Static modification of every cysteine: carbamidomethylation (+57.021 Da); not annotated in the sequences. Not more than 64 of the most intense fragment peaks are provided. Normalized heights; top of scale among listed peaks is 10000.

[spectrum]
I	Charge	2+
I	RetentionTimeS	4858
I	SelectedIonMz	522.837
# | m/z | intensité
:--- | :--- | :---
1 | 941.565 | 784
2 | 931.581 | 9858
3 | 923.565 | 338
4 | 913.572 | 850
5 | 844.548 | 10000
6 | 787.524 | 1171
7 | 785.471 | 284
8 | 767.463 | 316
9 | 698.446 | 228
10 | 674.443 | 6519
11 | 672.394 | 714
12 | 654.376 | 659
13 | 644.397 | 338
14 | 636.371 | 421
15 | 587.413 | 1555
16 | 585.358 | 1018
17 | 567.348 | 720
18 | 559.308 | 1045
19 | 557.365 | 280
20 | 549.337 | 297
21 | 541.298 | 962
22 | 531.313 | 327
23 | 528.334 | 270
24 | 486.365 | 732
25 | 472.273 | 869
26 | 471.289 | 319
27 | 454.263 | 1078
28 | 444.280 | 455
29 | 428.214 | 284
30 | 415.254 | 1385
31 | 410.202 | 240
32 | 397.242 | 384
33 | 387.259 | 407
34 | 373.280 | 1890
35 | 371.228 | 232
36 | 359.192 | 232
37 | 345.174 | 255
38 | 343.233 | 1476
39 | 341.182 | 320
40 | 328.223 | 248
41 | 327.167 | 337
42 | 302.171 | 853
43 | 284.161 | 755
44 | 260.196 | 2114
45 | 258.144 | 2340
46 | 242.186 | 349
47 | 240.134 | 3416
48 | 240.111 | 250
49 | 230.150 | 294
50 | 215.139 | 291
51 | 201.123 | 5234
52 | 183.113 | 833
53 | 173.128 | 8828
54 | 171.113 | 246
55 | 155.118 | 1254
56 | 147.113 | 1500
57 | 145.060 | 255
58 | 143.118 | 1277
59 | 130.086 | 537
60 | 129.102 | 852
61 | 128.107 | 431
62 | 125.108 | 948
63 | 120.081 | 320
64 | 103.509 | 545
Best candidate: LSGLSTLILK - 0.99
Elemental formula: C48H89N11O14 | Share of listed intensity explained: 85% | From protein: Leucine-rich repeat-containing N-terminal plant-type domain-containing protein (AXG93_4476s1000, A0A176W419) | Order not shown by the fragments: none
Explained peaks:
844.55	y8
931.58	y9
173.13	a2
674.44	y6
201.12	b2
240.13	b3-H2O
258.14	b3
260.20	y2
373.28	y3
587.41	y5
147.11	y1
343.23	a4
415.25	int(LSTL)
143.12	int(GL-CO)
787.52	y7
559.31	b6
541.30	b6-H2O
302.17	int(LST)
129.10	y1-H2O
913.57	y9-H2O
183.11	b2-H2O
284.16	int(LST-H2O)
486.37	y4
672.39	b7
654.38	b7-H2O
130.09	y1-NH3
242.19	y2-H2O
644.40	a7
531.31	a6
767.46	b8-H2O
230.15	a3
215.14	int(TL)
785.47	b8
345.17	int(SGLS)
145.06	int(SG)
328.22	int(TLI)
171.11	int(GL)
371.23	b4
359.19	int(GLST)

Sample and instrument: Species: Marchantia polymorpha. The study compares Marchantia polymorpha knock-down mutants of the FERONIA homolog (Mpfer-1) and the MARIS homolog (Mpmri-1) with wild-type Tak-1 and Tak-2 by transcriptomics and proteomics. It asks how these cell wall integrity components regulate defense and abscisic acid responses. Sample details: run type: fraction series; material: thallus with rhizoids; pooled conditions: Tak-1, Tak-2, Mpfer-1, Mpmri-1; extract: strong cation exchange fractionation; fraction: SCX fraction 8. Digestion enzyme: trypsin. Instrument: Q Exactive Plus (fragmentation by HCD).